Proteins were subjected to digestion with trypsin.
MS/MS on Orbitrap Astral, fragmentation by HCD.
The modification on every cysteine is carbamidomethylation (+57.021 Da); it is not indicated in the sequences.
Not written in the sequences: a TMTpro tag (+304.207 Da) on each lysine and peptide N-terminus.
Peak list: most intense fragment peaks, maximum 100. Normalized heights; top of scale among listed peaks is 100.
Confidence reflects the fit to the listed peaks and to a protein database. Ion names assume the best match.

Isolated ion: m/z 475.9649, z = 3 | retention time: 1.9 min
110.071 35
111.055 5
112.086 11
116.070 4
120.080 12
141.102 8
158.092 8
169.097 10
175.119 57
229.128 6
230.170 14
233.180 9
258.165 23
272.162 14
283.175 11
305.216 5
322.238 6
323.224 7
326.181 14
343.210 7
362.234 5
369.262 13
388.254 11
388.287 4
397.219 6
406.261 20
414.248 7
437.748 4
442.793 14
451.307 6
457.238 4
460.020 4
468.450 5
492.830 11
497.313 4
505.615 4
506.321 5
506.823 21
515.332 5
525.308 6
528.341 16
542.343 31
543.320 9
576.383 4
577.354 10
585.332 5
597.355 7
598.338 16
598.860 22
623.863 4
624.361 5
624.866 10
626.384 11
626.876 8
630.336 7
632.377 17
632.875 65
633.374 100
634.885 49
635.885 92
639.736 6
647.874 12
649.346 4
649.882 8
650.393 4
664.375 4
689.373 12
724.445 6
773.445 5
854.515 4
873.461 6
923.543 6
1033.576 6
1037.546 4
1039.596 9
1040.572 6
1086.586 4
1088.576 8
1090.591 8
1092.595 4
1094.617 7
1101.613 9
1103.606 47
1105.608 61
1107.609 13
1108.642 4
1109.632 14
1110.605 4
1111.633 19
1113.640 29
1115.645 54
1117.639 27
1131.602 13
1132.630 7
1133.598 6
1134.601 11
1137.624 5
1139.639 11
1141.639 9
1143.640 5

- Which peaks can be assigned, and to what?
  y1 +R 175.119, y3 +PA 343.210, y4 +A 414.248, y6 +FQ 689.373, b1^2 +K 369.262, b2^2 +F 442.793, b3^2 +Q 506.823, b4^2 +A 542.343, b6^2 +PA 626.384, y1-17 158.092, y2-17 229.128, y3-17 326.181, y4-17 397.219, Imm-R-17 112.086, Imm-F 120.080, tag ion 305.216

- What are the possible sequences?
  1. KFQAPAR | 95%

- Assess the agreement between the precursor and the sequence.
  The m/z should be 475.9656 in theory, so the error is -1.4 ppm.